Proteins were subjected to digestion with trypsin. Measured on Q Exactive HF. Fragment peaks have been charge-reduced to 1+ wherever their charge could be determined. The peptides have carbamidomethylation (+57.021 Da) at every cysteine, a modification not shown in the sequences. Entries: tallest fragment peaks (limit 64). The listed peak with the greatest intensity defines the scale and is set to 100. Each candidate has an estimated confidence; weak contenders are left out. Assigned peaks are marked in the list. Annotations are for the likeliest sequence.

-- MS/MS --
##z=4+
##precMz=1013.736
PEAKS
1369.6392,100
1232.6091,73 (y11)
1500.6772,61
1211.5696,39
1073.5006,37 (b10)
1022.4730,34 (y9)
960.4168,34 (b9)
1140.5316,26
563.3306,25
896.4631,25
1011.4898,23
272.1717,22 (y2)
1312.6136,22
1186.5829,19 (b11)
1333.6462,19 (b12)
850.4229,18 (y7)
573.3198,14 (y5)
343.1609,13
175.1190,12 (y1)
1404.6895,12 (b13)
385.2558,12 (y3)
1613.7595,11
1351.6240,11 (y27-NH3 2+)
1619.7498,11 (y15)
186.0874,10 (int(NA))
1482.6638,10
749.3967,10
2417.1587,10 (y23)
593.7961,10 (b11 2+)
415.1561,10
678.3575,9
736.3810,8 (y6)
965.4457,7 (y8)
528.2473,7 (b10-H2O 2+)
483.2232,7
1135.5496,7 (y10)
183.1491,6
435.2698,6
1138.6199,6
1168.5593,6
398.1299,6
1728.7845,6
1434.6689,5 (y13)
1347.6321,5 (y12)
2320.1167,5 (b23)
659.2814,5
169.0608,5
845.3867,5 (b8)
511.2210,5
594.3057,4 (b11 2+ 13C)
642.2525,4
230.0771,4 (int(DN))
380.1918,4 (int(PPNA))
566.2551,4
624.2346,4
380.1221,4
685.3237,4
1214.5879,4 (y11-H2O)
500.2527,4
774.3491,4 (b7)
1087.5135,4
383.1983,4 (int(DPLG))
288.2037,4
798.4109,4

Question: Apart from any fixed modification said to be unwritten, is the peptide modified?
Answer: No.

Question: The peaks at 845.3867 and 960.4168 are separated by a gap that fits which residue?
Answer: Gap: 115.0301 | Match: aspartate (D) | Residue mass: 115.0269

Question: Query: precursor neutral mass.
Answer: 4050.915 Da, found by subtracting 1.00728 from the m/z and multiplying the difference by 4.

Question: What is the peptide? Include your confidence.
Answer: VHHDDGLADLLFASSGPPNASAFIGQSDPLGDNYGMLPR, confident